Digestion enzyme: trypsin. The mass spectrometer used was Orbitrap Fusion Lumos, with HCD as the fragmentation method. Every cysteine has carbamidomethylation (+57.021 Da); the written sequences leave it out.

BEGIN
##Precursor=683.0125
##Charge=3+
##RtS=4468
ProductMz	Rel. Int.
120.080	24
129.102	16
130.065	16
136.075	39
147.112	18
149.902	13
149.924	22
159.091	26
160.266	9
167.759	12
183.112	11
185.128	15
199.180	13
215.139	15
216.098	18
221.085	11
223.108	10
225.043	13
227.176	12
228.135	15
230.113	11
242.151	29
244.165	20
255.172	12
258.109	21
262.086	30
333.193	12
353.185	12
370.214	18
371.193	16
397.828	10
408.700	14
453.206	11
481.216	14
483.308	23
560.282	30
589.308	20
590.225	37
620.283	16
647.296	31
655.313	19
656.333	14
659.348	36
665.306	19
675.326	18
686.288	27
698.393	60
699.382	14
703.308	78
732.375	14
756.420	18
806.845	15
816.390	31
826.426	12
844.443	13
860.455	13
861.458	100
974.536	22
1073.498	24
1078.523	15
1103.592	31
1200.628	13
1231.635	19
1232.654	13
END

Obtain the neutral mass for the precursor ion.
Multiplying (m/z − 1.00728) by 3 gives a neutral mass of 2046.016 Da.

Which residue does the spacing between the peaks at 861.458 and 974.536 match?
It works out to 113.078, which fits leucine or isoleucine (L/I) (residue mass 113.084).

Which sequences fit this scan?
{"NM(ox)AEQIIQEIYSQIQSK(+8)": "secure"}

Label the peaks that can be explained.
imm. Y (136.075), internal II-CO (199.180), internal SQ (216.098), internal II (227.176), internal EQ-CO (230.113), y4(2+) (242.151), internal EQ (258.109), b2 (262.086), y3-NH3 (353.185), y3 (370.214), internal EQI (371.193), y4 (483.308), b5 (590.225), b6-NH3 (686.288), y6 (698.393), b6 (703.308), b7 (816.390), y7-NH3 (844.443), y7 (861.458), y8 (974.536), b9 (1073.498), y9 (1103.592), y10 (1231.635)